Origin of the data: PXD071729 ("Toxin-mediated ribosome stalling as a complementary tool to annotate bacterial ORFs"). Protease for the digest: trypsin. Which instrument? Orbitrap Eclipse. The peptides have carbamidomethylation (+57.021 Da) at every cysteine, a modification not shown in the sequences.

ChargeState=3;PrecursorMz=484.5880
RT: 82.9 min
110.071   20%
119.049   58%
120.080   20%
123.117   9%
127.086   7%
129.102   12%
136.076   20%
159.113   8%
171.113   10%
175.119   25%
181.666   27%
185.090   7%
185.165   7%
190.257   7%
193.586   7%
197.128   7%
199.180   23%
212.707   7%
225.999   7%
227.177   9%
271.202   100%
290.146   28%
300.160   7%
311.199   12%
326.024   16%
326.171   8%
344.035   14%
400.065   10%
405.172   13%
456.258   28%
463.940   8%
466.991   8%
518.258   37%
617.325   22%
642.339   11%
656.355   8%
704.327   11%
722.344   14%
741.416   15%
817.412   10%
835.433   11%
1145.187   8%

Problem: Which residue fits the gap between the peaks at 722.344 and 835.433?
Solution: The difference is 113.089, which corresponds to leucine or isoleucine (L/I), residue mass 113.084.

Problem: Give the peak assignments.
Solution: {"y(4)": 518.258, "y(2)": 290.146, "y(1)": 175.119, "y(5)": 617.325, "imm(H)": 110.071, "b(7)": 722.344, "y(3)": 405.172, "b(8)": 835.433, "b(7)-H2O": 704.327, "b(8)-H2O": 817.412, "int. PLD": 326.171, "y(5)-H2O²⁺": 300.160}

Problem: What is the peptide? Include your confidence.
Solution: THTPLDGLVLDDR
Confidence: firm, 99%
Not ruled out: -

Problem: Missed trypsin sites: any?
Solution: The peptide contains none.